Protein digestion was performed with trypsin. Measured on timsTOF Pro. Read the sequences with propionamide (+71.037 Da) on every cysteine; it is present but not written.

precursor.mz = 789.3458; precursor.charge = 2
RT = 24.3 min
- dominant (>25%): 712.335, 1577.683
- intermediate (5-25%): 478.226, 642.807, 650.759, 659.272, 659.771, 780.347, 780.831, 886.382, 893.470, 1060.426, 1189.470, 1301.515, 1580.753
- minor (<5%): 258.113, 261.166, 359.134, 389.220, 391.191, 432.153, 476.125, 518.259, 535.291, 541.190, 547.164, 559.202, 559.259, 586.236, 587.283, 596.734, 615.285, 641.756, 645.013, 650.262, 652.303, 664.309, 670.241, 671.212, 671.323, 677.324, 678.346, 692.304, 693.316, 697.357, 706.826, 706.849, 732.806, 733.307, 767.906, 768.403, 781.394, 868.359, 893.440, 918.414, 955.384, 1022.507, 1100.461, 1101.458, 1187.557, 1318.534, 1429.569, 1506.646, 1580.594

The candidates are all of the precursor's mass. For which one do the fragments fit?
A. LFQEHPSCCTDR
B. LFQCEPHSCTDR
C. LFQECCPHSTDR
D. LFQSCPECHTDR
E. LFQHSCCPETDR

The peptide is LFQECCPHSTDR (C). The b and y ions that match come to 7 for A, 7 for B, 13 for C, 5 for D and 5 for E.

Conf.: 0.99
Identified fragments: precursor 1577.683 | y6 712.335 | y7 886.382 | y10^2+ M+1 659.771 | y8 1060.426 | y9 1189.470 | y10^2+ 659.272 | y4 478.226 | y10-17^2+ 650.759 | precursor-18^2+ 780.347 | precursor-17^2+ 780.831 | a5 664.309 | b4 518.259 | y5 615.285 | b3 389.220 | y7-18 868.359 | y11^2+ M+1 733.307 | y10-18^2+ 650.262 | y3 391.191 | y11^2+ 732.806 | y9-18^2+ 586.236 | int(QEC) 432.153 | b8 M+1 1101.458 | b5 692.304 | b8 1100.461